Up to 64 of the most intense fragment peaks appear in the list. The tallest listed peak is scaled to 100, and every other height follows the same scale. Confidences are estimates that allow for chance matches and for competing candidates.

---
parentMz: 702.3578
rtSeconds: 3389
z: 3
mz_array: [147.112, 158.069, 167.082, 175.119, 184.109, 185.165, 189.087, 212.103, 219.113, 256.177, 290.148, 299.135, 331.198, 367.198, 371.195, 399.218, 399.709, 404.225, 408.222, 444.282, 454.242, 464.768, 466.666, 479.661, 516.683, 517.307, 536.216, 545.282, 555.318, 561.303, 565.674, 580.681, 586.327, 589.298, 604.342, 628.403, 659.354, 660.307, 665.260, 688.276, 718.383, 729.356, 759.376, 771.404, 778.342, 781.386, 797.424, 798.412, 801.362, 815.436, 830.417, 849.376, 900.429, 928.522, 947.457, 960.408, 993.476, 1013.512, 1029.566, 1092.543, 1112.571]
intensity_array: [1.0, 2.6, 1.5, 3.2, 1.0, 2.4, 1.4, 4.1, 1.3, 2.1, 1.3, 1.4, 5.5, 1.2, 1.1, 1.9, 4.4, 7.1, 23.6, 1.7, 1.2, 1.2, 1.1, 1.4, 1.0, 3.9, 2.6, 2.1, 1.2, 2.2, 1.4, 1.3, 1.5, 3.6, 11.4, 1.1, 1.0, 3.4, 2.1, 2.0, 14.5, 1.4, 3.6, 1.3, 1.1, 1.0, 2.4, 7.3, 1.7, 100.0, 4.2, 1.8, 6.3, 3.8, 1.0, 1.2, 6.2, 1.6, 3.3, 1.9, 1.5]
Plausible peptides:
#1 IVKDGEEEIVYAVDFNHK (0.90)
Modified residues: none; Precursor error: +1.8 ppm; Explained intensity: 12%; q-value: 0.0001; Neutral mass: 2104.052 Da
Assigned peaks: 147.112 y1; 545.282 y4; 660.307 y5; 759.376 y6; 830.417 y7; 993.476 y8; 1092.543 y9; 900.429 b8; 1013.512 b9; 1112.571 b10; 185.165 a2

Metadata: The sample was prepared from Mus musculus. Conditions of this sample: strain: NRAS-mutated mouse melanoma cells; material: cultured melanoma cells; medium: HAM F-12 with 10% fetal bovine serum; extract: anti-ARAF immunoprecipitation, on-bead tryptic digest. The digest was prepared with trypsin. Instrument: Q Exactive HF-X (fragmentation by HCD).